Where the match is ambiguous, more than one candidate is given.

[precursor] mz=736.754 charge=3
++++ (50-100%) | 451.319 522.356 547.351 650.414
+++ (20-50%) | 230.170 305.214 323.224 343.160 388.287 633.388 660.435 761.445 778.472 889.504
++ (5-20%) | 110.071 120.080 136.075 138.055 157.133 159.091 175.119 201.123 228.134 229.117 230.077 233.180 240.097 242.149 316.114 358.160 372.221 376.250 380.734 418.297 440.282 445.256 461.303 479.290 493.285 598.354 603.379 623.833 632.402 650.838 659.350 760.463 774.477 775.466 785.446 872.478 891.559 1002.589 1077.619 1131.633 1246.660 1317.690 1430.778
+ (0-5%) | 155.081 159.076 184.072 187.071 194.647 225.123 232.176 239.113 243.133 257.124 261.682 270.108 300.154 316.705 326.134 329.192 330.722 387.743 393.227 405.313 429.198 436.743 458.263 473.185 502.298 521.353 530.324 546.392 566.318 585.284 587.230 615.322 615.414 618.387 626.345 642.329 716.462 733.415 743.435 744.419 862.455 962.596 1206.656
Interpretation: NK(tmtpro)LNDLEDALQQAK(tmtpro) - 99%
Mods: a TMTpro tag on K2 and a TMTpro tag on K14; Chemical formula: C83[13C]14H164N22[15N]4O31; Intensity explained: 70%; Cleavages seen: 12 of 13; Observed mass: 2207.240 Da; Order not shown by the fragments: N1-K2
Fragment ions:
| m/z | ion |
|---|---|
| 159.076 | internal DA-CO |
| 187.071 | internal DA |
| 201.123 | internal DL-CO |
| 225.123 | internal LE-H2O |
| 228.134 | internal LN |
| 229.117 | internal DL |
| 230.077 | internal ND |
| 242.149 | internal LQ |
| 243.133 | internal LE |
| 257.124 | internal QQ |
| 261.682 | y2^2 |
| 300.154 | internal DAL |
| 305.214 | cleaved tag |
| 316.114 | internal EDA |
| 330.722 | b3^2 |
| 343.160 | internal LND |
| 358.160 | internal DLE |
| 387.743 | b4^2 |
| 429.198 | internal LEDA |
| 436.743 | b5-NH3^2 |
| 445.256 | b5^2 |
| 451.319 | y1 |
| 473.185 | internal DLED |
| 493.285 | b6-NH3^2 |
| 522.356 | y2 |
| 530.324 | b2-NH3 |
| 546.392 | internal K(tmtpro)L |
| 547.351 | b2 |
| 566.318 | b7^2 |
| 615.322 | b8-NH3^2 |
| 623.833 | b8^2 |
| 632.402 | y3-H2O |
| 633.388 | y3-NH3 |
| 650.414 | y3 |
| 650.838 | b9-NH3^2 |
| 659.350 | b9^2 |
| 660.435 | b3 |
| 760.463 | y4-H2O |
| 761.445 | y4-NH3 |
| 774.477 | b4 |
| 775.466 | internal K(tmtpro)LND |
| 778.472 | y4 |
| 872.478 | b5-NH3 |
| 889.504 | b5 |
| 891.559 | y5 |
| 962.596 | y6 |
| 1002.589 | b6 |
| 1077.619 | y7 |
| 1131.633 | b7 |
| 1206.656 | y8 |
| 1246.660 | b8 |
| 1317.690 | b9 |
| 1430.778 | b10 |

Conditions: Derived from Homo sapiens. The enzyme used for digestion was trypsin. Spectra were acquired by HCD fragmentation; the instrument was Orbitrap Exploris 480.